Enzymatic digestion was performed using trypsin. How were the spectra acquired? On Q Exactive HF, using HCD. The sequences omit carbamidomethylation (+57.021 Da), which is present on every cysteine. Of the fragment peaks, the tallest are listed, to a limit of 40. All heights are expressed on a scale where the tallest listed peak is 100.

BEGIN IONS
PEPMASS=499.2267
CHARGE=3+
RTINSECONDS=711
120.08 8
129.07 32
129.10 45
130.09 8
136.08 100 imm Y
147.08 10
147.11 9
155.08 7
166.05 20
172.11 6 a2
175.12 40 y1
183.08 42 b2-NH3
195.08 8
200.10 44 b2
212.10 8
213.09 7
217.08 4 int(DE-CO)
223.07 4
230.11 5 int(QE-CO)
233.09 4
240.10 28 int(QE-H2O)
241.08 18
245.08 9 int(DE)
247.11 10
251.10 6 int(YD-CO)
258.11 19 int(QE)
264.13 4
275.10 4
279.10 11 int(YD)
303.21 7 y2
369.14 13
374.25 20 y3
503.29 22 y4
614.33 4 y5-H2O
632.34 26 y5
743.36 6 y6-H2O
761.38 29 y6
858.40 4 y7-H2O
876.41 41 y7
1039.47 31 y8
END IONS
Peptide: AQEQYDEEEAKR
Est. probability: 99%
Also possible: none
Modifications: none
Molecular formula: C61H94N18O26
Mass error: -0.3 ppm
Explained intensity: 69%
Bond coverage: 9 of 11
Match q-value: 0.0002
Precursor neutral mass: 1494.658 Da
Order not fixed by the main ion series: A1-Q2, E3-Q4